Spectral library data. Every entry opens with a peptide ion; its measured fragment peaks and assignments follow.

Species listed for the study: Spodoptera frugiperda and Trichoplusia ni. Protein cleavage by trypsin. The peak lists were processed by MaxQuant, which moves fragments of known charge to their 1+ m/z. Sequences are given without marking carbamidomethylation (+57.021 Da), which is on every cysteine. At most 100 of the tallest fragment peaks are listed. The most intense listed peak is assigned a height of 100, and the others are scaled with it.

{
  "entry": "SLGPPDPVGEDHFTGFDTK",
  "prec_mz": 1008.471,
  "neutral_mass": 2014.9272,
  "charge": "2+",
  "m_z": [127.087, 147.114, 155.082, 173.129, 178.210, 201.123, 248.161, 310.140, 367.162, 567.284, 635.280, 668.325, 756.823, 763.352, 807.346, 808.361, 870.902, 908.918, 952.457, 1067.480, 1068.503, 1202.521, 1253.545, 1286.607, 1431.649, 1432.674, 1449.668, 1564.679, 1661.727, 1662.765, 1758.799],
  "I": [11, 3, 16, 5, 6, 3, 15, 21, 18, 10, 3, 11, 4, 4, 3, 3, 4, 9, 18, 10, 4, 16, 29, 3, 4, 5, 100, 4, 17, 19, 44],
  "ann": ["int. GP-CO", "y1", "int. GP", "a2", "", "b2", "y2", "int. PPD", "int. GPPD", "b6", "int. PVGEDH", "y6", "", "", "", "", "y16-H2O++", "", "y8", "y9", "", "", "y11", "", "b14-H2O", "", "b14", "y14", "y15", "", "y16"]
}
Confidence: 99%

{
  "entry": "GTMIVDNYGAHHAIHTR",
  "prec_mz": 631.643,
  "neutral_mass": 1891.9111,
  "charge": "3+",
  "m_z": [120.666, 127.679, 129.084, 129.103, 144.809, 147.391, 147.412, 147.421, 187.684, 217.137, 272.107, 290.119, 319.384, 413.226, 515.260, 597.347, 638.816, 696.327, 734.412, 745.863, 746.376, 802.408, 1042.527, 1251.468, 1734.842, 1849.858],
  "I": [5, 5, 5, 19, 6, 10, 41, 11, 6, 15, 34, 9, 10, 8, 55, 8, 10, 47, 22, 100, 58, 30, 10, 8, 20, 9],
  "ann": ["", "", "", "", "", "", "", "", "", "", "b3-H2O", "b3", "", "y3", "", "y5", "y11++", "y12++", "y6", "y13++", "", "y14++", "", "", "y15", ""]
}
Confidence: 99%

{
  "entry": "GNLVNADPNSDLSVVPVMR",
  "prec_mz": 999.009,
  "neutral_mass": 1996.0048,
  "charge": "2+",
  "m_z": [155.046, 172.072, 175.119, 186.088, 240.134, 257.162, 285.156, 339.203, 356.230, 384.226, 400.184, 414.161, 436.220, 464.214, 481.244, 485.255, 502.281, 507.258, 524.286, 552.279, 569.310, 601.349, 657.351, 700.418, 787.451, 900.533, 1015.567, 1102.601, 1216.650, 1295.673, 1313.689, 1410.720, 1428.722, 1499.749, 1596.777, 1613.797, 1712.867],
  "I": [1, 16, 2, 2, 2, 3, 26, 3, 2, 4, 2, 3, 2, 2, 3, 3, 35, 2, 2, 2, 3, 10, 2, 2, 10, 14, 4, 5, 4, 6, 100, 1, 21, 11, 3, 26, 3],
  "ann": ["b2-NH3", "b2", "y1", "int. NA", "", "a3", "b3", "", "a4", "b4", "int. VNAD", "int. DPNS", "", "", "b5-NH3", "y4-NH3", "y4", "", "", "b6-NH3", "b6", "y5", "y12++", "y6", "y7", "y8", "y9", "y10", "y11", "y12-H2O", "y12", "y13-H2O", "y13", "y14", "y15-NH3", "y15", "y16"]
}
Confidence: 99%